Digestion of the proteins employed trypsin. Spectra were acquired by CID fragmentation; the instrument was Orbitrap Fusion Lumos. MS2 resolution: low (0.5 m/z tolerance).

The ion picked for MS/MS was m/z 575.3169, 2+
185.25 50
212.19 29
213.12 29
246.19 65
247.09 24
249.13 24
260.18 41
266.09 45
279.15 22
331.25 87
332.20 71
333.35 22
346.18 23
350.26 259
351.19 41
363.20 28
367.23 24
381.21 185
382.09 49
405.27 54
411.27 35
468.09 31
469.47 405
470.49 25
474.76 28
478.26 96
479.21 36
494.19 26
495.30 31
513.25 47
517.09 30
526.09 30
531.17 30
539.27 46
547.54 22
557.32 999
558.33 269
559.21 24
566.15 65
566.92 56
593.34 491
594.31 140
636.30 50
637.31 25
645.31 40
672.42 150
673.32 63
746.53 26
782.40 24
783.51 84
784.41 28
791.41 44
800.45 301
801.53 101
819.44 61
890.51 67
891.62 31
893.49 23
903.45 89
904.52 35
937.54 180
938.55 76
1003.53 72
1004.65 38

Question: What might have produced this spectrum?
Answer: VIHQDPEALK
How sure: very strong, 99%

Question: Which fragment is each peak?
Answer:
- 260.18: y2
- 331.25: y3
- 557.32: y5
- 672.42: y6
- 800.45: y7
- 937.54: y8
- 469.47: y8²⁺
- 213.12: b2
- 350.26: b3
- 478.26: b4
- 593.34: b5
- 819.44: b7
- 890.51: b8
- 1003.53: b9
- 539.27: y5-H2O
- 782.40: y7-H2O
- 783.51: y7-NH3
- 185.25: a2
- 791.41: a7
- 351.19: b3 13C
- 479.21: b4 13C
- 558.33: y5 13C
- 594.31: b5 13C
- 784.41: y7-NH3 13C
- 801.53: y7 13C
- 891.62: b8 13C
- 938.55: y8 13C
- 1004.65: b9 13C

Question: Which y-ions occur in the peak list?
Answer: y2, y3, y5, y6, y7 and y8.

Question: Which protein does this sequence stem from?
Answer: Isoleucine--tRNA ligase, cytoplasmic (IARS1, P41252), residues 852 to 861.